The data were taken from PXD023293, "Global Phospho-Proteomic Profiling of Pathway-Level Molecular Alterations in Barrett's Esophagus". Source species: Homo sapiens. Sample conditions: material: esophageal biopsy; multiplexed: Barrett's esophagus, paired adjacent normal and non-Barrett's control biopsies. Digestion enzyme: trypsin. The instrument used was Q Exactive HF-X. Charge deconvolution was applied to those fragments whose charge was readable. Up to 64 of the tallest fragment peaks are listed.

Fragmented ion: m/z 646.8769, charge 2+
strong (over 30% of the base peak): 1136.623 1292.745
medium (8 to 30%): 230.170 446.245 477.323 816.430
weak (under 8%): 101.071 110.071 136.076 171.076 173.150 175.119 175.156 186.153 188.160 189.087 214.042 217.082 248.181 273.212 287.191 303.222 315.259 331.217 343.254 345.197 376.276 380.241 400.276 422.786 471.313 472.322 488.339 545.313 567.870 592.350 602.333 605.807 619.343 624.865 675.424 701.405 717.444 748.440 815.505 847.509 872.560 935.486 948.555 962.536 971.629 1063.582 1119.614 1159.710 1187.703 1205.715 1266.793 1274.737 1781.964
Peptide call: (tmt)-TDVGVDTK(tmt) - confident
Modified residues: a TMT 6/10/11-plex tag on the N-terminus and a TMT 6/10/11-plex tag on K8 | Formula: C50[13C]8H99N11[15N]2O19 | Calculated mass: 1291.7389 Da | Matched intensity: 60% | Backbone bonds with an ion: 7 of 7 | Protein: Twinfilin-1 (TWF1, Q12792) | Species: Homo sapiens | Observed mass: 1291.739 Da | Termini: one end was not made by the enzyme
Ions assigned: intact tag = 230.170; a1 = 303.222; b1 = 331.217; y1 = 376.276; b2 = 446.245; y2 = 477.323; b3 = 545.313; y3 = 592.350; b4 = 602.333; b5 = 701.405; y5 = 748.440; b6 = 816.430; y6 = 847.509; y7 = 962.536; precursor = 1292.745